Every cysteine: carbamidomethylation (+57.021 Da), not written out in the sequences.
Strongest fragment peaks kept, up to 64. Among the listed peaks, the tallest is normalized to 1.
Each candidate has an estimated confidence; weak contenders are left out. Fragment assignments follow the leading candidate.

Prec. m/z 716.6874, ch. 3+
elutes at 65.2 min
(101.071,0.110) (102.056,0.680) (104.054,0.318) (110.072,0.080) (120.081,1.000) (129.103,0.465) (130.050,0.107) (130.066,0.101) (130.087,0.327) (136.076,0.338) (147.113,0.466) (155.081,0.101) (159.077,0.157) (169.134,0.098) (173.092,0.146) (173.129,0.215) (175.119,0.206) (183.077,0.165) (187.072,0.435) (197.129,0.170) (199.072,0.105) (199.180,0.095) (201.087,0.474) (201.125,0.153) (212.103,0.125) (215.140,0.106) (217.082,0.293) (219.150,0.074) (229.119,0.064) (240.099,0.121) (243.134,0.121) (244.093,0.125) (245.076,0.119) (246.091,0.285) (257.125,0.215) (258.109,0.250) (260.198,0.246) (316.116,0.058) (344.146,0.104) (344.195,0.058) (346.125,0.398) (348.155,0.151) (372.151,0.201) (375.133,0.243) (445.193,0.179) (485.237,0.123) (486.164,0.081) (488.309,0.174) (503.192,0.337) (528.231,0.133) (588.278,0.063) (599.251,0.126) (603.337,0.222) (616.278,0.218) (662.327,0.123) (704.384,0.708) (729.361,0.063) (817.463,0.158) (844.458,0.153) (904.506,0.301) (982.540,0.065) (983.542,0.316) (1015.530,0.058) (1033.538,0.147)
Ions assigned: 101.071 imm(Q), 102.056 imm(E), 104.054 imm(M), 129.103 y1-18, 130.087 y1-17, 147.113 y1, 240.099 int EAG-18, 246.091 b2, 258.109 int EAG, 260.198 y2, 316.116 int GEE, 344.146 int DEV, 346.125 int EES, 372.151 int NEQ, 375.133 b3, 445.193 int TDEV, 485.237 int NEQI, 486.164 b4-17, 488.309 y4, 503.192 b4, 588.278 a5, 599.251 b5-17, 603.337 y5, 616.278 b5, 704.384 y6, 729.361 b6, 817.463 y7, 904.506 y8, 1015.530 y9-18, 1033.538 y9
Peptide call: MNEQIIEAGEESLTDEVIK (confident)
Elemental formula: C90H150N22O36S
Calculated monoisotopic mass: 2147.0304 Da
Error: +4.6 ppm
Explained intensity: 53%
Cleavages seen: 13 of 18

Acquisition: Sample conditions: material: cell pellet. Digestion of the proteins employed trypsin. Instrument = Q Exactive.